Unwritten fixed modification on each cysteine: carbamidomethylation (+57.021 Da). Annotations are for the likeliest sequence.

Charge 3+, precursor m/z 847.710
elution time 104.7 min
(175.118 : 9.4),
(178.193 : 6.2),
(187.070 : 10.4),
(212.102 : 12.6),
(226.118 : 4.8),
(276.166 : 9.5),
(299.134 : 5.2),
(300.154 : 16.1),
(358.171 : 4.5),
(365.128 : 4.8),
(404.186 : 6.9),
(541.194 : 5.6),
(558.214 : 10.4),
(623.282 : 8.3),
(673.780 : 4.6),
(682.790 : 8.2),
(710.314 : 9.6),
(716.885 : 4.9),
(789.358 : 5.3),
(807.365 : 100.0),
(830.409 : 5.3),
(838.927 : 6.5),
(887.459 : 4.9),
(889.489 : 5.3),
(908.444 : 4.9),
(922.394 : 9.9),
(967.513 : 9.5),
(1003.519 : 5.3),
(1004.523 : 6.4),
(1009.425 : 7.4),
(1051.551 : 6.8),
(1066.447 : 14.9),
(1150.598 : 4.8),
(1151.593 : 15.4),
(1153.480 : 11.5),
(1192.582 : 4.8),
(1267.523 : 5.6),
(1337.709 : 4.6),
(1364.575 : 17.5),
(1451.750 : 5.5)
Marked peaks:
ion	m/z
y1 +R	175.118
y2 +T	276.166
y5 +SME	623.282
y6 +S	710.314
y7 +P	807.365
y7^2	404.186
y8 +D	922.394
y9 +S	1009.425
y10 +G	1066.447
y11 +S	1153.480
y12 +N	1267.523
y13 +P	1364.575
y13^2	682.790
b2 +GE	187.070
b3 +L	300.154
y7-H2O	789.358
y13-H2O^2	673.780
int. PN	212.102
int. PNS	299.134
int. GCF	365.128
int. PNSGSD	558.214
Best match: GELLGCFGLTEPNSGSDPSSMETR, 99%
Mods: only the fixed ones | Formula: C104H165N29O41S2 | Calculated monoisotopic mass: 2540.1159 Da | Matched intensity: 71% | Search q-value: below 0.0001 | Species: Homo sapiens | Neutral mass: 2540.108 Da | Order taken from the database: G1-E2, L4-E11, S20-E22

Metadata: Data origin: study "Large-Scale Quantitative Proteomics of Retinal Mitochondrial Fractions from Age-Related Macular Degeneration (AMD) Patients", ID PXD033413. This sample is of Homo sapiens origin. Conditions of this sample: material: retinal pigment epithelium, organelle-enriched fraction; clinical group: no AMD (Minnesota Grading System stage 1). The proteins had been digested by trypsin. Data acquired on Orbitrap Fusion Lumos.